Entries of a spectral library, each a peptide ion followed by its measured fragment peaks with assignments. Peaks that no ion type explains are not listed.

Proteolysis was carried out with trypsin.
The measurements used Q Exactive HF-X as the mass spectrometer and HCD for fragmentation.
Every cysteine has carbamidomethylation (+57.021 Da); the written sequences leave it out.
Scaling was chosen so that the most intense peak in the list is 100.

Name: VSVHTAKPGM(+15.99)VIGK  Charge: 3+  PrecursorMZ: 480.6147
[110.073, 56%] (H immonium)
[129.104, 100%] (y1-H2O+)
[130.088, 31%] (y1-NH3+)
[147.115, 38%] (y1+)
[159.115, 35%] (y3++)
[186.126, 13%] (y2-H2O+)
[187.110, 34%] (b2+)
[204.137, 40%] (y2+)
[268.169, 14%] (b3-H2O+)
[317.223, 12%] (y3+)
[324.171, 14%] (int. SVH)
[327.208, 17%] (y7-CH4SO++)
[359.207, 36%] (y7++)
[385.555, 45%] (y11+++)
[395.246, 10%] (a4+)
[418.578, 12%] (y12+++)
[423.245, 17%] (b4+)
[447.590, 29%] (y13+++)
[459.281, 23%] (precursor-CH4SO+++)
[474.609, 13%] (precursor-H2O+++)
[477.300, 10%] (y10-CH4SO++)
[509.300, 24%] (y10++)
[545.830, 21%] (y11-CH4SO++)
[568.824, 27%] (y11-H2O++)
[577.319, 11%] (b6-H2O+)
[577.829, 37%] (y11++)
[627.365, 11%] (y12++)
[638.881, 18%] (y13-CH4SO++)
[647.364, 25%] (b13++)
[653.407, 24%] (y7-CH4SO+)
[670.880, 31%] (y13++)
[717.406, 46%] (y7+)
[1017.595, 9%] (y10+)
Posterior probability: 85%
Next best: VSVHTAKP(+15.99)GMVIGK (confidence 15%)

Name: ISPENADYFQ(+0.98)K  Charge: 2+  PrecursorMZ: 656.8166
[102.057, 5%] (E immonium)
[120.083, 37%] (F immonium)
[129.104, 26%] (y1-H2O+)
[130.088, 11%] (y1-NH3+)
[136.078, 10%] (Y immonium)
[147.115, 26%] (y1+)
[157.099, 4%] (int. SP-CO)
[173.131, 23%] (a2+)
[185.095, 4%] (int. SP)
[199.111, 20%] (int. PE-CO)
[201.126, 19%] (b2+)
[227.106, 26%] (int. PE)
[258.148, 6%] (y2-H2O+)
[276.159, 6%] (y2+)
[341.150, 8%] (int. PEN)
[412.190, 4%] (int. PENA)
[423.233, 6%] (y3+)
[440.187, 19%] (int. YFQ(+0.98))
[527.215, 8%] (int. PENAD)
[547.751, 5%] (y9-H2O++)
[548.244, 6%] (y9-NH3++)
[556.756, 100%] (y9++)
[586.295, 13%] (y4+)
[600.270, 10%] (y10++)
[701.320, 7%] (y5+)
[772.361, 9%] (y6+)
[886.405, 33%] (y7+)
[1015.450, 18%] (y8+)
[1112.505, 23%] (y9+)
[1199.529, 5%] (y10+)
Posterior probability: 99%

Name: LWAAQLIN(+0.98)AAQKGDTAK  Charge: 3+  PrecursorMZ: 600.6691
[101.073, 35%] (Q immonium)
[129.104, 96%] (y1-H2O+)
[147.115, 30%] (y1+)
[159.094, 28%] (W immonium)
[201.126, 96%] (y2-NH3+)
[271.144, 72%] (int. AAQ)
[272.179, 84%] (a2+)
[300.174, 91%] (b2+)
[313.191, 26%] (int. AQL)
[319.202, 14%] (y3+)
[371.211, 29%] (b3+)
[384.229, 54%] (int. AAQL)
[445.251, 17%] (y9++)
[491.250, 19%] (y5+)
[502.760, 34%] (y10++)
[559.305, 27%] (y11++)
[615.848, 19%] (y12++)
[671.363, 18%] (y13-NH3++)
[679.880, 13%] (y13++)
[680.376, 16%] (y13++ isotope)
[715.396, 35%] (y14++)
[750.915, 66%] (y15++)
[818.446, 21%] (y8+)
[889.490, 26%] (y9+)
[1004.514, 100%] (y10+)
[1117.603, 36%] (y11+)
[1230.682, 13%] (y12+)
Posterior probability: 99%

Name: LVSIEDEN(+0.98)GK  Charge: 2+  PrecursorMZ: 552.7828
[129.104, 14%] (y1-H2O+)
[130.088, 8%] (y1-NH3+)
[147.115, 18%] (y1+)
[173.131, 17%] (int. SI-CO)
[183.115, 4%] (int. SI-H2O)
[185.167, 100%] (a2+)
[201.126, 9%] (int. SI)
[204.137, 16%] (y2+)
[213.163, 31%] (b2+)
[282.185, 8%] (b3-H2O+)
[300.196, 8%] (b3+)
[319.165, 17%] (y3+)
[430.198, 5%] (y4-H2O+)
[448.209, 11%] (y4+)
[489.153, 5%] (int. EDEN(+0.98))
[563.238, 11%] (y5+)
[674.272, 5%] (y6-H2O+)
[692.283, 20%] (y6+)
[805.367, 8%] (y7+)
[874.388, 8%] (y8-H2O+)
[892.401, 71%] (y8+)
[991.469, 7%] (y9+)
Posterior probability: 99%